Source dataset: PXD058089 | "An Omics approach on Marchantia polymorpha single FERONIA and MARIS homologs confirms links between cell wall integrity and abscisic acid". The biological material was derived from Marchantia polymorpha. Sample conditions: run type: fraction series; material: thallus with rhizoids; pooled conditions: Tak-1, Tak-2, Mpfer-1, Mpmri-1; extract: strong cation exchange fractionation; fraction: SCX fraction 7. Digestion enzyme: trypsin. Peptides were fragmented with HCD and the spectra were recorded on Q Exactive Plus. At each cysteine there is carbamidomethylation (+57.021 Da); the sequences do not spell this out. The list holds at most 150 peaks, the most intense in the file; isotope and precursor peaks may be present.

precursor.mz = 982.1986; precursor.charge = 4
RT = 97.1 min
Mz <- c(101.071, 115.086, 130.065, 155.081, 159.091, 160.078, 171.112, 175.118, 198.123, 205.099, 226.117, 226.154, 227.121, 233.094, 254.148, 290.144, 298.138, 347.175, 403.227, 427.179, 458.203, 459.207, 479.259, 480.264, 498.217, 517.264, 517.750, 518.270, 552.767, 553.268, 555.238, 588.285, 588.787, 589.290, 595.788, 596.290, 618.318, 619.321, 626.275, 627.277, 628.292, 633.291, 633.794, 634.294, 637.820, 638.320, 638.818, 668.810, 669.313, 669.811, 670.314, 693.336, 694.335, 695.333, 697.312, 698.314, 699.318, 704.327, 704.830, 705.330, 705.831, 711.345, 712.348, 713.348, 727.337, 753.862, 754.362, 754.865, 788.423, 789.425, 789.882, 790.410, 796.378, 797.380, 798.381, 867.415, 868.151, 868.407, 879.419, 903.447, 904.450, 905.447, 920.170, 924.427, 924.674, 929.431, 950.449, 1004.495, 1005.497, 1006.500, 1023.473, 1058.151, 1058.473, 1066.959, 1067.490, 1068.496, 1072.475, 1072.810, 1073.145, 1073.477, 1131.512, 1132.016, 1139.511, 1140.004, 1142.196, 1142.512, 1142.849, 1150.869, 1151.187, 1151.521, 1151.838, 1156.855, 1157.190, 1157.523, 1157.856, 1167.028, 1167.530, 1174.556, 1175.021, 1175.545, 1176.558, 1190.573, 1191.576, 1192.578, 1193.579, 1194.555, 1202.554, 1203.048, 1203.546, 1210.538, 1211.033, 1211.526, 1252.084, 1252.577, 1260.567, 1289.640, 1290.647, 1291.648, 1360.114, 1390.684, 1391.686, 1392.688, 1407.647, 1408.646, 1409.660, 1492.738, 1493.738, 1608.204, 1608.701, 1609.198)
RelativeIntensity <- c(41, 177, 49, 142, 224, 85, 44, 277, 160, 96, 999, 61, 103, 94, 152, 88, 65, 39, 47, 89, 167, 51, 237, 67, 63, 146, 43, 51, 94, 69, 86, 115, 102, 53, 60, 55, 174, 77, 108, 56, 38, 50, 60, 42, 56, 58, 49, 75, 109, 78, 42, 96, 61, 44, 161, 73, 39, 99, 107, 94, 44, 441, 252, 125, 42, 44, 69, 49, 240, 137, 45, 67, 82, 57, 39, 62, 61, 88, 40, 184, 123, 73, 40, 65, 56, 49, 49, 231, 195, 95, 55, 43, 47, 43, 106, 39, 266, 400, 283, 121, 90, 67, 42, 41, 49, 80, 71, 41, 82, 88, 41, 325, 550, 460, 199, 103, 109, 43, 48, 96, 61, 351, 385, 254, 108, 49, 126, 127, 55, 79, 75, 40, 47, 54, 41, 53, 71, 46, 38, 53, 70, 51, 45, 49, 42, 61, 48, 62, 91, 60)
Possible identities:
#1 MTPQPGVPAEEAGAAVAAESSTGTWTTVWTDGLTNLDR with a calcium ion in place of two protons (+37.947 Da); the site is not settled (strong)
Protein: Ribulose bisphosphate carboxylase large chain (rbcL, X2KVH6) | Location: 42-79 | Protein's organism: Marchantia polymorpha | Observed mass: 3924.765 Da
Fragment matches: 711.345 = b_7, 1191.576 = y_10 isotope, 1190.573 = y_10, 175.118 = y_1, 1192.578 = y_10 2nd isotope, 712.348 = b_7 isotope, 788.423 = y_7, 479.259 = internal PQPGV, 1004.495 = y_9, 159.091 = imm W, 1005.497 = y_9 isotope, 903.447 = y_8, 618.318 = y_5, 458.203 = b_4, 254.148 = internal PGV, 517.264 = y_4, 789.425 = y_7 isotope, 713.348 = b_7 2nd isotope, 904.450 = y_8 isotope, 1193.579 = y_10 3rd isotope, 205.099 = a_2, 693.336 = b_7-18, 1006.500 = y_9 2nd isotope, 233.094 = b_2, 1608.701 = y_31^2+ isotope, 427.179 = internal PAEE, 290.144 = y_2, 555.238 = internal PAEEAG, 1210.538 = y_22^2+, 619.321 = y_5 isotope, 1211.033 = y_22^2+ isotope, 905.447 = y_8 2nd isotope, 1290.647 = y_11 isotope, 1391.686 = y_12 isotope, 480.264 = internal PQPGV isotope, 298.138 = internal PAE, 498.217 = internal PAEEA, 1608.204 = y_31^2+, 694.335 = b_7-18 isotope, 595.788 = y_10^2+, 1609.198 = y_31^2+ 2nd isotope, 596.290 = y_10^2+ isotope, 1289.640 = y_11, 1390.684 = y_12, 1392.688 = y_12 2nd isotope, 518.270 = y_4 isotope, 459.207 = b_4 isotope, 1408.646 = b_15 isotope, 1175.021 = y_21^2+, 403.227 = y_3, 1291.648 = y_11 2nd isotope, 1407.647 = b_15, 695.333 = b_7-18 2nd isotope, 1409.660 = b_15 2nd isotope, 101.071 = imm Q, 1211.526 = y_22^2+ 2nd isotope